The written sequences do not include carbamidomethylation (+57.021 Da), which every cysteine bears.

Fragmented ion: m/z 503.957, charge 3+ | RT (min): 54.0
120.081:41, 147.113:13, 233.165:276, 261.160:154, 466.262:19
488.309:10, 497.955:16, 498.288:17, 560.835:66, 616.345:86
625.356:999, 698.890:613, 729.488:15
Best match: LFEDYLIKVLEK
ID confidence: very high, 99%
Share of listed intensity explained: 100%
Cleavages seen: 6 of 11
Assignments:
147.11,y(1) +K
488.31,y(4) +VLE
729.49,y(6) +IK
560.84,y(9)^2 +DYL
625.36,y(10)^2 +E
698.89,y(11)^2 +F
466.26,y(11)^3
261.16,b(2) +LF
616.35,y(10)-H2O^2
233.17,a(2)
497.96,p-H2O^3
120.08,imm. F
498.29,p-H2O^3 M+1

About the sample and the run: Recorded for this sample: run type: standard. Fragmentation was carried out by HCD. Material: synthetic peptides.